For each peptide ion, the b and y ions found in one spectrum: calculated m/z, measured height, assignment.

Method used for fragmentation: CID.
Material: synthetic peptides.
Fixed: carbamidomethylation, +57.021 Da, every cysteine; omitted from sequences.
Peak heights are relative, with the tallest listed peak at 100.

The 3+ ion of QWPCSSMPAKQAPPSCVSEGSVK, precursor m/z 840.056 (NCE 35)
315.145, 3% b2; 390.235, 2% y4; 525.250, 2% y10++; 573.777, 57% y11++; 587.263, 1% b10++;
606.309, 3% y6; 609.295, 3% y12++; 659.261, 2% b5; 673.324, 3% y13++; 686.810, 4% b12++;
705.378, 2% y7; 735.337, 48% b13++; 737.372, 4% y14++; 746.293, 2% b6; 783.863, 4% b14++;
821.417, 26% y16++; 827.379, 3% b15++; 865.408, 2% y8; 877.333, 2% b7; 886.937, 4% y17++;
930.453, 5% y18++; 952.440, 1% y9; 956.929, 1% b17++; 973.969, 2% y19++; 974.386, 4% b8;
1000.445, 1% b18++; 1045.423, 4% b9; 1049.493, 8% y10; 1053.984, 3% y20++; 1064.966, 1% b19++;
1102.511, 100% y21++; 1146.546, 39% y11; 1173.518, 2% b10; 1186.527, 1% b22++; 1217.583, 4% y12;
1345.642, 1% y13; 1372.614, 3% b12

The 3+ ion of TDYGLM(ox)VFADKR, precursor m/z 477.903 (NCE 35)
175.119, 2% y1; 217.082, 9% b2; 303.214, 2% y2; 380.145, 1% b3; 441.729, 3% y7++;
498.271, 3% y8++; 526.781, 17% y9++; 608.313, 100% y10++; 665.827, 9% y11++

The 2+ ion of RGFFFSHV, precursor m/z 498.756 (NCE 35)
255.145, 17% y2; 342.177, 7% y3; 361.198, 1% b3; 371.687, 1% b6++; 440.217, 100% b7++;
489.246, 41% y4; 508.267, 5% b4; 636.314, 1% y5; 655.335, 24% b5; 742.367, 67% b6;
840.404, 2% y7; 879.426, 12% b7

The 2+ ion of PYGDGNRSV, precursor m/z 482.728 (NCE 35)
205.118, 1% y2; 261.123, 21% b2; 318.145, 5% b3; 361.219, 2% y3; 380.672, 4% b7++;
424.188, 11% b8++; 433.172, 29% b4; 434.201, 7% y8++; 532.284, 25% y5; 647.311, 8% y6;
704.332, 100% y7; 760.337, 1% b7; 867.396, 22% y8

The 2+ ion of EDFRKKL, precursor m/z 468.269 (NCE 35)
260.197, 12% y2; 338.674, 5% b5++; 346.234, 100% y5++; 388.292, 2% y3; 402.722, 86% b6++;
403.748, 16% y6++; 676.341, 16% b5; 691.461, 5% y5; 804.436, 2% b6

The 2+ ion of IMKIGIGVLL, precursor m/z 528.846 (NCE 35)
245.186, 20% y2; 373.227, 3% b3; 401.276, 3% y4; 406.784, 5% y8++; 463.299, 100% b9++;
472.304, 5% y9++; 486.311, 6% b4; 514.360, 7% y5; 543.332, 2% b5; 571.381, 4% y6;
656.416, 8% b6; 684.465, 10% y7; 812.560, 72% y8; 925.590, 23% b9; 943.601, 6% y9